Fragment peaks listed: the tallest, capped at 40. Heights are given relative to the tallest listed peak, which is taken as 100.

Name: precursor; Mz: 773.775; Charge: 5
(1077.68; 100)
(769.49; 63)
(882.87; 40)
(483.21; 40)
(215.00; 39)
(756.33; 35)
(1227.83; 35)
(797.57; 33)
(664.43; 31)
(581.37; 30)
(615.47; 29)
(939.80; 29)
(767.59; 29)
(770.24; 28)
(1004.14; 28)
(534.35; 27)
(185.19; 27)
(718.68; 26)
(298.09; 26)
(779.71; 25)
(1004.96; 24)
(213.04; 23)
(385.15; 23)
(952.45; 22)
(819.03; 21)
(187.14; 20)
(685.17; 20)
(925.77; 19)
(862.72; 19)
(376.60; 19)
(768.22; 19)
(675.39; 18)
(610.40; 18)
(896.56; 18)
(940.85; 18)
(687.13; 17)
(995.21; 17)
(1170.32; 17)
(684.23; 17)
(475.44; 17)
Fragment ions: y12²⁺ at 615.47; y15²⁺ +VQH at 797.57; y17²⁺ +GL at 882.87; y18²⁺ +N at 939.80; y19²⁺ +E at 1004.14; y20²⁺ +F at 1077.68; y20³⁺ at 718.68; y22²⁺ +GQ at 1170.32; y23²⁺ +D at 1227.83; y23³⁺ at 819.03; y24³⁺ +M at 862.72; b2 +VI at 213.04; b7 at 769.49; b7²⁺ at 385.15; b9²⁺ +PV at 483.21; a2 at 185.19; precursor-H2O⁵⁺ at 770.24
Assignment: VINKADQPVTLTMDGQFENGLVQHVDGDQGHSASEK (prob. 90%)
Modified residues: none
Monoisotopic mass: 3863.8384 Da
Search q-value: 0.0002
Measured neutral mass: 3863.839 Da

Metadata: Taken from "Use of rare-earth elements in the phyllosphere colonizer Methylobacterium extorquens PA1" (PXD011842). Organism(s): Methylorubrum extorquens PA1. Sample details: strain: PA1; material: bacterial cells; setting: in planta (Arabidopsis thaliana phyllosphere). Proteolytic enzyme: trypsin. Recorded with HCD fragmentation (instrument: Orbitrap Fusion). The fragment scans are low resolution (about ±0.5 m/z).